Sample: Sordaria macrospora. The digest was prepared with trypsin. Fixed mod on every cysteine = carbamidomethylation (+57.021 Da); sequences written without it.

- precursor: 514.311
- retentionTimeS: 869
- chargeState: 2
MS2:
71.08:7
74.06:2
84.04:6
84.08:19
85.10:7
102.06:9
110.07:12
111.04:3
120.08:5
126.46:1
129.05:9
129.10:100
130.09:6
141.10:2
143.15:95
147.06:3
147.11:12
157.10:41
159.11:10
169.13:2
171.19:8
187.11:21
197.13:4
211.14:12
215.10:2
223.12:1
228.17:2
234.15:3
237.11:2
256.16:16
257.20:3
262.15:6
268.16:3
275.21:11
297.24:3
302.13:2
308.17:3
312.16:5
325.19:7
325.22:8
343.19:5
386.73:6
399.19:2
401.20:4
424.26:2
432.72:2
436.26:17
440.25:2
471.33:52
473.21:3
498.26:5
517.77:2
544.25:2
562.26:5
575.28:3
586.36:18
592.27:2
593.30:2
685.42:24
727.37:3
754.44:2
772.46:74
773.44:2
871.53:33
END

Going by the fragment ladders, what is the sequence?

The neutral mass is 1026.607 Da for the 2+ precursor at m/z 514.311.

y ions in order from the C-terminus, measured from water plus a proton (19.018):
y1 147.11: +128.09 = K
y2 275.21: +128.10 = K
y4 471.33: +196.12 = a gap that fits P + V (order open)
y5 586.36: +115.03 = D
y6 685.42: +99.06 = V
y7 772.46: +87.04 = S
y8 871.53: +99.07 = V
Last y ion to whole peptide (MH+): 156.08 = a gap that fits R, or G + V (order open)

b series | from N-terminus | start H+ (1.007):
b(n) 157.10: +156.09 = a gap that fits R, or G + V (order open)
b(n) 256.16: +99.06 = V
b(n) 343.19: +87.03 = S

Sequence with mass gaps: [156.09 Da]VSVD[196.12 Da]KK.

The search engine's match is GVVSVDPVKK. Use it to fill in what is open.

156.09 Da is GV, whose residues add up to 156.090.
196.12 Da is PV, whose residues add up to 196.121.
Total: 1026.607 Da calculated, 1026.607 Da from the precursor.

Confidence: 0.99
Annotation:
147.11  y1 +K
275.21  y2 +K
471.33  y4 +PV
586.36  y5 +D
685.42  y6 +V
772.46  y7 +S
386.73  y7(2+)
871.53  y8 +V
436.26  y8(2+)
157.10  b2 +GV
256.16  b3 +V
343.19  b4 +S
130.09  y1-NH3
257.20  y2-H2O
754.44  y7-H2O
325.19  b4-H2O
424.26  b5-H2O
129.10  a2
228.17  a3
159.11  int VS-CO
169.13  int PV-CO
187.11  int VS
197.13  int PV
215.10  int VD
302.13  int SVD
312.16  int VDP
325.22  int PVK
399.19  int SVDP
401.20  int VSVD
440.25  int DPVK
84.08  immonium K-NH3